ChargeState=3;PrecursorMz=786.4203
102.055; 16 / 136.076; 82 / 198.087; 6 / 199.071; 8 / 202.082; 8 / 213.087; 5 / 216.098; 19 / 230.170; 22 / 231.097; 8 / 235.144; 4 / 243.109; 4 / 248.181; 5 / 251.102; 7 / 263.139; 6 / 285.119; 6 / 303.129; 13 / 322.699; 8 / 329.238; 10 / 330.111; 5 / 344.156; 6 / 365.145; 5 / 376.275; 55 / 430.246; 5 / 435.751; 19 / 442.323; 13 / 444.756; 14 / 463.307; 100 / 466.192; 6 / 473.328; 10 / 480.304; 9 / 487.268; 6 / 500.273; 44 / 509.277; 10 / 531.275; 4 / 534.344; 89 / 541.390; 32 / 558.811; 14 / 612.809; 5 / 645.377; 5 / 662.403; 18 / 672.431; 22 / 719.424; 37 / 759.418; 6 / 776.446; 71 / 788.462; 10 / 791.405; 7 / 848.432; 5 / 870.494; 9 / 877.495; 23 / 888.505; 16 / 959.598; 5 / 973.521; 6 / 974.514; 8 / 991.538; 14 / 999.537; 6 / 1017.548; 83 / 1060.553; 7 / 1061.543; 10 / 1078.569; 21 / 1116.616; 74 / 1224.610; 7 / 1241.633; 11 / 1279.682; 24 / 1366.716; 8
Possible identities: {"[TMT6plex]-VLVMDTEVYSNTGGQASK[TMT6plex]": "99%"}
Mods: a TMT 6/10/11-plex tag on the N-terminus and a TMT 6/10/11-plex tag on K18
Formula: C96[13C]8H171N23[15N]2O34S
Theoretical neutral mass: 2356.2350 Da
Precursor mass error: +1.7 ppm
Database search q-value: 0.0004
Peak assignments:
102.055 E immonium
136.076 Y immonium
198.087 internal NT-H2O
202.082 internal SN
213.087 internal TE-H2O
216.098 internal NT
230.170 cleaved tag
231.097 internal TE
235.144 internal VY-CO
243.109 internal GGQ
251.102 internal YS
263.139 internal VY
285.119 internal SNT-H2O
303.129 internal SNT
322.699 y4-H2O++
329.238 b1
344.156 internal TGGQ
365.145 internal YSN
376.275 y1
430.246 y7-H2O++
442.323 b2
463.307 y2
466.192 internal YSNT
487.268 y8-H2O++
531.275 y9-NH3++
534.344 y3
541.390 b3
612.809 y10-NH3++
645.377 y4-NH3
662.403 y4
672.431 b4
719.424 y5
759.418 y6-NH3
776.446 y6
870.494 b6-H2O
877.495 y7
888.505 b6
973.521 y8-H2O
974.514 y8-NH3
991.538 y8
999.537 b7-H2O
1017.548 b7
1060.553 y9-H2O
1061.543 y9-NH3
1078.569 y9
1116.616 b8
1224.610 y10-NH3
1241.633 y10
1279.682 b9
1366.716 b10

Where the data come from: Sample: Oceanidesulfovibrio marinus. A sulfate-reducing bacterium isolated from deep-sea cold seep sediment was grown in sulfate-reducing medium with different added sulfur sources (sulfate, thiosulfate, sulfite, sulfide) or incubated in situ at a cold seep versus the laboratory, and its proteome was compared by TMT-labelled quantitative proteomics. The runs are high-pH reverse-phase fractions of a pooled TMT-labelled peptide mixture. Recorded for this sample: run type: fraction series; strain: CS1; material: cells. The sample was digested using trypsin. Instrument = Q Exactive Plus; fragmentation = HCD.